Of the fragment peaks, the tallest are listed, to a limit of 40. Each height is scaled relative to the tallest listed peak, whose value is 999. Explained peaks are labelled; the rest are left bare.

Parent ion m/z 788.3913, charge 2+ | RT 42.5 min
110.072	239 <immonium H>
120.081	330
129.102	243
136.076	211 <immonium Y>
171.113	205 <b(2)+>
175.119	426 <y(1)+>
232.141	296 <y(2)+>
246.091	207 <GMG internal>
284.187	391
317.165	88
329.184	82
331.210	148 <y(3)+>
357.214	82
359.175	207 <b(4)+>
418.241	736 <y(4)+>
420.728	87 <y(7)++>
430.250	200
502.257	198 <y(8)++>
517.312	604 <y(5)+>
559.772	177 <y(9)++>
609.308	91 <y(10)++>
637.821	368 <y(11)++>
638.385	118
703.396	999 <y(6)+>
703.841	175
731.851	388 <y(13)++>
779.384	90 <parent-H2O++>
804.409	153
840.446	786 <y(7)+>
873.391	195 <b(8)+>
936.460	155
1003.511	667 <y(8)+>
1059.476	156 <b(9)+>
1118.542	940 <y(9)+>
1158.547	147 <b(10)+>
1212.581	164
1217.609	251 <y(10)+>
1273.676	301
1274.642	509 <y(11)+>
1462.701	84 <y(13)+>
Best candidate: LGMGVDYHWVSVGR 0.99
Mass error: +1.1 ppm | Intensity explained: 79% | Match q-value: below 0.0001 | Observed mass: 1574.768 Da

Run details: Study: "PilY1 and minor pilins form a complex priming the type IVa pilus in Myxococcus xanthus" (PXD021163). Sampled organism(s): Myxococcus xanthus DK 1622. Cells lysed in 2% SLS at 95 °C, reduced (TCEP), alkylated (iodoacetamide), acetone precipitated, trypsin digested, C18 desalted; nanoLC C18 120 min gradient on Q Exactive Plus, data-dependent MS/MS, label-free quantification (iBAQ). Sample conditions: strain: DK1622 derivative. Proteins were proteolysed with trypsin.